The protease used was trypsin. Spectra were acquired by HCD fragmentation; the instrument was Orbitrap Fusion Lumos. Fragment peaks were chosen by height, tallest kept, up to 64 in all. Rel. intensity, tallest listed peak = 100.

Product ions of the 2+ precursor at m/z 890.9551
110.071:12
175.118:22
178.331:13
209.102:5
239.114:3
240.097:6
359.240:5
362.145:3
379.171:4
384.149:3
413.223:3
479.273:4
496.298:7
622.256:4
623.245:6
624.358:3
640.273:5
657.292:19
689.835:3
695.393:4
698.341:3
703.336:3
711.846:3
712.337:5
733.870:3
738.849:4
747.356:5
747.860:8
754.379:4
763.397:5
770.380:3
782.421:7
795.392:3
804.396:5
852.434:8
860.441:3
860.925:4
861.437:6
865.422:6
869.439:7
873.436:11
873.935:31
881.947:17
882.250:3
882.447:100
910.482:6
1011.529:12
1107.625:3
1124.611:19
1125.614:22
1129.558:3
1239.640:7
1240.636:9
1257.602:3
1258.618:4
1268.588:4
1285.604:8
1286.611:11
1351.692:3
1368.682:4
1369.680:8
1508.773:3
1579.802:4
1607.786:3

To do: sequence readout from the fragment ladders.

The precursor's neutral mass is 1779.896 Da, given m/z 890.9551 and charge 2+.

The y series goes from the C-terminus, and its starting value is water plus a proton (19.018):
y1 175.118: +156.100 = R
y3 359.240: +184.122 = a gap consistent with A + L/I
y4 496.298: +137.058 = H
y5 624.358: +128.060 = Q
y6 695.393: +71.035 = A
y7 782.421: +87.028 = S
y8 910.482: +128.061 = Q
y9 1011.529: +101.047 = T
y10 1124.611: +113.082 = L/I
y11 1239.640: +115.029 = D
y12 1368.682: +129.042 = E
From the final y ion to the whole peptide (MH+): 412.22 = an open gap

The b series is read from the N-terminus and starts from a proton (1.007):
b 413.223: +412.216 = an open gap
b 657.292: +244.069 = a gap consistent with D + E, or M(+15.99) + P
b 770.380: +113.088 = L/I
b 1285.604: +515.224 = an open gap

What the steps support is (412.216 Da)EDLTQSAQH(184.122 Da)R; they leave the rest open. Leu and Ile weigh the same, so both are written L.

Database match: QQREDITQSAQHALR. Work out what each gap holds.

412.216: QQR, 412.218 by calculation
184.122: AL, 184.121 by calculation
The peptide's calculated mass is 1779.898 Da.

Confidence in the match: confident, 99%
Annotated peaks:
175.118 → y1
359.240 → y3
496.298 → y4
624.358 → y5
695.393 → y6
782.421 → y7
910.482 → y8
1011.529 → y9
1124.611 → y10
1239.640 → y11
1368.682 → y12
413.223 → b3
657.292 → b5
770.380 → b6
1285.604 → b11
747.356 → b13^2
479.273 → y4-NH3
754.379 → y13-NH3^2
239.114 → b2-H2O
240.097 → b2-NH3
1268.588 → b11-NH3
738.849 → b13-NH3^2
881.947 → precursor-H2O^2
882.447 → precursor-NH3^2
209.102 → internal HA
110.071 → H immonium
747.860 → b13^2 M+1
1125.614 → y10 M+1
1240.636 → y11 M+1
1286.611 → b11 M+1